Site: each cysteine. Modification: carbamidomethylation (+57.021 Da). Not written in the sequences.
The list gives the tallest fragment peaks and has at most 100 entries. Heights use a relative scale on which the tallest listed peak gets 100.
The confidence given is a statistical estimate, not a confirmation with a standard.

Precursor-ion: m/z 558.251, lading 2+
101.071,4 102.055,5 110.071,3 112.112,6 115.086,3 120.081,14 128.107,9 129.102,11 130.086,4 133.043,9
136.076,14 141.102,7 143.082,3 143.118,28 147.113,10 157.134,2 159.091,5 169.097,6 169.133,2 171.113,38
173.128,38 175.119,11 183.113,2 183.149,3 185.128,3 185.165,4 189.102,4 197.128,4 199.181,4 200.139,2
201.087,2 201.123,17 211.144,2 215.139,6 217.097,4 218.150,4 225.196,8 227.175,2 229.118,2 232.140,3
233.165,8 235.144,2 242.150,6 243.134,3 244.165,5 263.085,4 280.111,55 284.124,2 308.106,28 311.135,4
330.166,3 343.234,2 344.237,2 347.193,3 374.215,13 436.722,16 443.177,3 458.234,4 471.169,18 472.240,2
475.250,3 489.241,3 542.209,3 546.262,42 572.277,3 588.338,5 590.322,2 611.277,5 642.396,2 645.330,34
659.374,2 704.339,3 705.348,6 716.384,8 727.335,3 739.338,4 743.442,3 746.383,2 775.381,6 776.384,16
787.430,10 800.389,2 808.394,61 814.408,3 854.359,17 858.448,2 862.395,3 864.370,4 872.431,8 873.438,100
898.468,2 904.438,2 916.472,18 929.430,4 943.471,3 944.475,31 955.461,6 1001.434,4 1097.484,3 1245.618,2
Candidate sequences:
1) CFYVGDAAGR (99%)
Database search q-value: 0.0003 | Measured neutral mass: 1114.487 Da
Assignments: 120.081 (imm F) | 133.043 (a_1) | 136.076 (imm Y) | 175.119 (y_1) | 232.140 (y_2) | 280.111 (a_2) | 308.106 (b_2) | 374.215 (y_4) | 443.177 (a_3) | 471.169 (b_3) | 489.241 (y_5) | 546.262 (y_6) | 645.330 (y_7) | 808.394 (y_8) | 955.461 (y_9)

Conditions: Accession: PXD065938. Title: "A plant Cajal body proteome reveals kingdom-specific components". The sample analysed here came from Nicotiana benthamiana. Recorded for this sample: material: leaf nuclear fractions and isolated Cajal bodies; extract: fluorescence-activated sorted nuclei and particles, crosslink reversed; method: label-free, Orbitrap Exploris 480, top20 HCD; pooled peak list. Digest: trypsin. Fragments with a clear isotope pattern were recalculated as singly charged ions.